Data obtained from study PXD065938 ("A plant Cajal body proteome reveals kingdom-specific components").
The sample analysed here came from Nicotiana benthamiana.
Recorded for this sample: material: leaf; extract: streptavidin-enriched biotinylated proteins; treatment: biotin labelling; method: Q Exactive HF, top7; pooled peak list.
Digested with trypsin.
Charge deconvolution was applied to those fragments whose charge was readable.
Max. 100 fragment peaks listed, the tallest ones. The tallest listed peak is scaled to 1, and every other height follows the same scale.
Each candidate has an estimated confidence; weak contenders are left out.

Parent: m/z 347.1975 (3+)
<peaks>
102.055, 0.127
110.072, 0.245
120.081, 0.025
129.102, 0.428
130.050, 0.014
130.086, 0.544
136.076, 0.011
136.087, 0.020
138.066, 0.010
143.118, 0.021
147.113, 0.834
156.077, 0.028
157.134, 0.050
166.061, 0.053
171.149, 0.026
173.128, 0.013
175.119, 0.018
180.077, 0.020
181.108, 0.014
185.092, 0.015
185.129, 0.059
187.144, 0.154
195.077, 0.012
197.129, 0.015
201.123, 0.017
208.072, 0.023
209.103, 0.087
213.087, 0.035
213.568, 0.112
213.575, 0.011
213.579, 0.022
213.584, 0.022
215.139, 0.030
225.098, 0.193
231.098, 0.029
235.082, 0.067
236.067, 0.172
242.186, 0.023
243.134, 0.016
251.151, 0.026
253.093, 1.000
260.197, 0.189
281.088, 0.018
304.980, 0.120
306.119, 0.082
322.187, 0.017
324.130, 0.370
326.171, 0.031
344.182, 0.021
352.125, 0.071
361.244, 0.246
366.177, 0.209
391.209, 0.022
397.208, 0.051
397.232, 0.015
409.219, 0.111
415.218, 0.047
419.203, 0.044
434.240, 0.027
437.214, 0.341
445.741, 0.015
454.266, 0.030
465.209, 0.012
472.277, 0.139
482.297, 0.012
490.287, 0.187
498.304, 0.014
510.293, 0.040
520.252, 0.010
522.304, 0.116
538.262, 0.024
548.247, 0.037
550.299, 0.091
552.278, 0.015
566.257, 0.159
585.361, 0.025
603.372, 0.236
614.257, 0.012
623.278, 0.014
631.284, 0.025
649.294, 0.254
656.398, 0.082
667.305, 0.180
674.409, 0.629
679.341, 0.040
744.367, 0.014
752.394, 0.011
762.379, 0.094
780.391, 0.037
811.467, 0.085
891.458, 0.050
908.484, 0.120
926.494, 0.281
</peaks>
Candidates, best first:
  IDHALETIK (very strong)
Elemental formula: C46H78N12O15; Mass error: -0.3 ppm; Cleavages seen: 8 of 8; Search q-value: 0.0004
Peak labels: Imm-E (102.055) | Imm-H (110.072) | y1-18 (129.102) | y1-17 (130.086) | y1 (147.113) | internal AL-28 (157.134) | internal HA-28 (181.108) | internal AL (185.129) | internal TI-28 (187.144) | internal TI-18 (197.129) | a2 (201.123) | internal HA (209.103) | internal ET-18 (213.087) | internal TI (215.139) | internal DH-28 (225.098) | internal ET (231.098) | y2-18 (242.186) | internal LE (243.134) | internal DH (253.093) | y2 (260.197) | internal HAL (322.187) | internal DHA (324.130) | internal LET-18 (326.171) | internal LET (344.182) | y3 (361.244) | b3 (366.177) | y7-18^2+ (397.232) | a4 (409.219) | internal ALET (415.218) | b4-18 (419.203) | b4 (437.214) | y4-18 (472.277) | y4 (490.287) | a5 (522.304) | b5 (550.299) | y5-18 (585.361) | y5 (603.372) | y6-18 (656.398) | y6 (674.409) | b6 (679.341) | a7 (752.394) | b7-18 (762.379) | b7 (780.391) | y7 (811.467) | y8-18 (908.484) | y8 (926.494)